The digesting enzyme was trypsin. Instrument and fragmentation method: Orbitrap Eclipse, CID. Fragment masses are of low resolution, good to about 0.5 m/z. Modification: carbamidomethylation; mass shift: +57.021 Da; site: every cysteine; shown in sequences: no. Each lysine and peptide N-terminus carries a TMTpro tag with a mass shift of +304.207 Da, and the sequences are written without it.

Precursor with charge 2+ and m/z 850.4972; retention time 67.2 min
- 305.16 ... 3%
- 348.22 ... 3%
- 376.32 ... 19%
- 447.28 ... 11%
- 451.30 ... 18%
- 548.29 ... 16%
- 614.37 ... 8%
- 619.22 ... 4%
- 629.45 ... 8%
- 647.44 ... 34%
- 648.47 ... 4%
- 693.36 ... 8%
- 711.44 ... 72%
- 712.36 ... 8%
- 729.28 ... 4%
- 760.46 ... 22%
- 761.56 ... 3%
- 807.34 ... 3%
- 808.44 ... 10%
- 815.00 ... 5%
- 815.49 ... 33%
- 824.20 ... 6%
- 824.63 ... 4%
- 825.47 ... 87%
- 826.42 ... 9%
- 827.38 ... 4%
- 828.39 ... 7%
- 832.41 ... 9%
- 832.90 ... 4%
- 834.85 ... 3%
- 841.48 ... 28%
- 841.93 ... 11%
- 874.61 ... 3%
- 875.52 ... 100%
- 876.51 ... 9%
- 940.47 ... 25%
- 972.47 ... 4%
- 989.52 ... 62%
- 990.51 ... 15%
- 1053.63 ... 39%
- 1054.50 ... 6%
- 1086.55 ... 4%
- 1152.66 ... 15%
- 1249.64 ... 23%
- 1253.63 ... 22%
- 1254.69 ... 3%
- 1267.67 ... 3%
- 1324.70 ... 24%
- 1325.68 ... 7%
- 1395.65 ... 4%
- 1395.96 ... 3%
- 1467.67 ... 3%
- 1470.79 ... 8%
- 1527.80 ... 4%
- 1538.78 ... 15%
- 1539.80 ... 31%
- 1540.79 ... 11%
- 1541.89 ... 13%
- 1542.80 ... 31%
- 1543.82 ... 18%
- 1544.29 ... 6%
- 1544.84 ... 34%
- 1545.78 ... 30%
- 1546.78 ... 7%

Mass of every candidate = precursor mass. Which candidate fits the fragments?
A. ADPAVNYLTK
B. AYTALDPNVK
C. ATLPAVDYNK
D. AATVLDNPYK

Answer: D
In terms of matched b and y ions, the counts are 5 for A, 9 for B, 5 for C and 18 for D.

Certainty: secure, 99%
What each peak is:
348.22,a1
376.32,b1
447.28,b2
451.30,y1
548.29,b3
614.37,y2
629.45,b4-H2O
647.44,b4
648.47,b4 iso1
693.36,y3-H2O
711.44,y3
712.36,y3 iso1
760.46,b5
761.56,b5 iso1
808.44,y4-NH3
825.47,y4
826.42,y4 iso1
841.48,prec-H2O^2+
875.52,b6
876.51,b6 iso1
940.47,y5
972.47,b7-NH3
989.52,b7
990.51,b7 iso1
1053.63,y6
1054.50,y6 iso1
1086.55,b8
1152.66,y7
1249.64,b9
1253.63,y8
1254.69,y8 iso1
1324.70,y9
1325.68,y9 iso1